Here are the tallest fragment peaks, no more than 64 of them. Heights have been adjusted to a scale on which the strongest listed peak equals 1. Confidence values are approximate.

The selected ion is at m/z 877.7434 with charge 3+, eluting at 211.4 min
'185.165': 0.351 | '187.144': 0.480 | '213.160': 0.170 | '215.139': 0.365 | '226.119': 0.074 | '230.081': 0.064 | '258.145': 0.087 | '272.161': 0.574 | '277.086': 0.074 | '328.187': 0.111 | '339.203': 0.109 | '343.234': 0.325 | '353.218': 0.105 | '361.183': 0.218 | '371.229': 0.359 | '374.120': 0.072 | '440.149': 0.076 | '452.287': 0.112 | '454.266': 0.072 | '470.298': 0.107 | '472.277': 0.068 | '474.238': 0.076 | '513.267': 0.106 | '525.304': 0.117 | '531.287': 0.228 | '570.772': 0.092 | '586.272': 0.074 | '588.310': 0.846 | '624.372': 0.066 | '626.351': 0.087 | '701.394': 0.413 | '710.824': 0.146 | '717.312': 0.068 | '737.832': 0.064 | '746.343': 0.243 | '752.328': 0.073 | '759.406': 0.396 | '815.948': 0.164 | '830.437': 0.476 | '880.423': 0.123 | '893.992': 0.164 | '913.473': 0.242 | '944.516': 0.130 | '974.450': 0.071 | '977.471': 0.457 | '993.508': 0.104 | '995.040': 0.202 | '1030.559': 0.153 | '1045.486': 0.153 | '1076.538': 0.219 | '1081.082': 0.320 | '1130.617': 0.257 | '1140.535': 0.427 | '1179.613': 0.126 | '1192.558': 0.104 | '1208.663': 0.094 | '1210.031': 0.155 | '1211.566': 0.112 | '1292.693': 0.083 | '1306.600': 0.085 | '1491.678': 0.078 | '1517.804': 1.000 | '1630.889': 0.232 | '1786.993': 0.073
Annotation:
- 361.18: y3 +GER
- 531.29: y5 +GL
- 588.31: y6 +G
- 701.39: y7 +L
- 830.44: y8 +E
- 977.47: y9 +M[+15.9949]
- 1140.54: y10 +Y
- 570.77: y10++
- 1211.57: y11 +A
- 1210.03: y21++
- 213.16: b2 +VL
- 328.19: b3 +D
- 586.27: b5 +EE
- 717.31: b6 +M
- 974.45: b8 +KE
- 1045.49: b9 +A
- 1192.56: b10 +F
- 1306.60: b11 +N
- 710.82: b12++ +N
- 1491.68: b13 +A
- 746.34: b13++
- 913.47: y9-CH4SO
- 1076.54: y10-CH4SO
- 737.83: b13-NH3++
- 185.17: a2
- 374.12: int DEE
- 440.15: int YM[+15.9949]E
Peptide candidates:
  VLDEEMKEAFNNAYM[+15.9949]ELGGLGER (confidence 99%)
Mods: oxidation on M15
Molecular formula: C112H175N29O40S2
Calculated monoisotopic mass: 2630.1993 Da
Mass error: +3.5 ppm
Bond coverage: 16 of 22
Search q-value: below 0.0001
Measured neutral mass: 2630.208 Da
Order taken from the database: V1-L2, K7-E8, G19-L20, G21-R23

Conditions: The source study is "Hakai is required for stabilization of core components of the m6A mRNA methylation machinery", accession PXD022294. Sample species: Drosophila melanogaster. The sample: strain: S2R+; material: cells; genotype: control knockdown (lacZ dsRNA). Enzyme: trypsin. Fragmentation: HCD; instrument: Q Exactive Plus.